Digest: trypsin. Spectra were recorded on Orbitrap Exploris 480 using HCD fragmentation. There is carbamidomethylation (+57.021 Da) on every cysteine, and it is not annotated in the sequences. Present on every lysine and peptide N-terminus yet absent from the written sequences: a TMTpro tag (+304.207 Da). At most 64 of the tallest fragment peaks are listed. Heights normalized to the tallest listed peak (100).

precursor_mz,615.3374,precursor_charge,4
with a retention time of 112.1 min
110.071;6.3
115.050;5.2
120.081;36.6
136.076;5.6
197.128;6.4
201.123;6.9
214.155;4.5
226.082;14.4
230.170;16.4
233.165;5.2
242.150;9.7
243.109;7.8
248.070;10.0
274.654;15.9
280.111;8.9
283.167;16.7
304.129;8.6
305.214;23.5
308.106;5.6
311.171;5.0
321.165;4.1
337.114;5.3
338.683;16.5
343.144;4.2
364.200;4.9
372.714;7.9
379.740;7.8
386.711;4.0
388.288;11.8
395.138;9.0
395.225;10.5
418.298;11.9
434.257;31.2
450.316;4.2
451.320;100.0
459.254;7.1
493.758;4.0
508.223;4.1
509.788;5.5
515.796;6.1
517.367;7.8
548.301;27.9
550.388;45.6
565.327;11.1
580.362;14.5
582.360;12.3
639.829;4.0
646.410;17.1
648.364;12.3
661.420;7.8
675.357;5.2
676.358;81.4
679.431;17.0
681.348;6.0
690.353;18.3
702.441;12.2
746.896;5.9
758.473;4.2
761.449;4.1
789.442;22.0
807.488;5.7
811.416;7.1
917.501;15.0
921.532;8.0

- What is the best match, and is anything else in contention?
  ENQLQLSCFINQEVK
Reliability: 0.99
Runners-up: none

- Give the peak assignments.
  451.320 y1 +K
550.388 y2 +V
679.431 y3 +E
807.488 y4 +Q
921.532 y5 +N
434.257 b1 +E
548.301 b2 +N
676.358 b3 +Q
789.442 b4 +L
917.501 b5 +Q
661.420 y3-H2O
648.364 a3
761.449 a4
201.123 int. LS
214.155 int. QL-CO
242.150 int. QL
243.109 int. NQ
248.070 int. SC
280.111 int. CF-CO
308.106 int. CF
395.138 int. SCF
508.223 int. LSCF
120.081 immonium F
305.214 cleaved tag

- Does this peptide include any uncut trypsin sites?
  Missed cleavages: none.

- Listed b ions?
  b1, b2, b3, b4 and b5.

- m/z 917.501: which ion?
  Ion: b5. m/z: 917.501. Corresponds to the first 5 residues (ENQLQ), charge 1+.

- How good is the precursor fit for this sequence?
  Calculated m/z 615.3368 implies an error of +0.9 ppm.